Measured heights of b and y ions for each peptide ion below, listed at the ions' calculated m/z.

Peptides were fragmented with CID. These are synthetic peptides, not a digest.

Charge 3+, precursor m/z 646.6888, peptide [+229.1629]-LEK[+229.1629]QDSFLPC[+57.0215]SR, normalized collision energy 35
(260.121,0.03) <y4++>
(343.254,0.03) <b1>
(415.281,0.04) <b3++>
(472.297,0.04) <b2>
(479.310,0.08) <b4++>
(519.234,0.09) <y4>
(536.824,1.00) <b5++>
(580.340,0.07) <b6++>
(632.318,0.10) <y5>
(653.874,0.14) <b7++>
(710.416,0.30) <b8++>
(733.885,0.10) <y10++>
(758.942,0.01) <b9++>
(779.387,0.03) <y6>
(798.406,0.08) <y11++>
(866.419,0.33) <y7>
(882.474,0.10) <b11++>
(981.446,0.02) <y8>
(1109.504,0.01) <y9>

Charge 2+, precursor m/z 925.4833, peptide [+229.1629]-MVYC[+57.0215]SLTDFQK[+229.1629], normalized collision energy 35
(361.211,0.24) <b1>
(376.276,0.17) <y1>
(460.279,0.29) <b2>
(504.334,0.09) <y2>
(623.342,0.23) <b3>
(651.403,1.00) <y3>
(766.430,0.18) <y4>
(783.373,0.16) <b4>
(867.477,0.30) <y5>
(870.405,0.21) <b5>
(980.561,0.11) <y6>
(983.489,0.14) <b6>
(1067.593,0.28) <y7>
(1084.537,0.13) <b7>
(1199.564,0.84) <b8>
(1227.624,0.26) <y8>
(1346.632,0.09) <b9>
(1390.687,0.40) <y9>
(1474.691,0.13) <b10>
(1489.756,0.21) <y10>

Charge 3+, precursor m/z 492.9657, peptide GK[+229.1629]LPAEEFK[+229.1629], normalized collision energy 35
(188.642,0.01) <y1++>
(262.176,0.06) <y2++>
(264.689,0.01) <b3++>
(313.215,0.06) <b4++>
(326.697,0.02) <y3++>
(348.734,0.32) <b5++>
(376.276,0.72) <y1>
(391.218,0.02) <y4++>
(413.255,0.45) <b6++>
(415.287,0.13) <b2>
(426.737,0.05) <y5++>
(475.263,0.42) <y6++>
(477.777,0.59) <b7++>
(523.344,1.00) <y2>
(528.371,0.32) <b3>
(531.805,0.04) <y7++>
(551.311,0.26) <b8++>
(625.423,0.02) <b4>
(652.387,0.86) <y3>
(696.461,0.10) <b5>
(710.434,0.01) <y8++>
(781.429,0.28) <y4>
(825.503,0.05) <b6>
(852.466,0.08) <y5>
(949.519,0.02) <y6>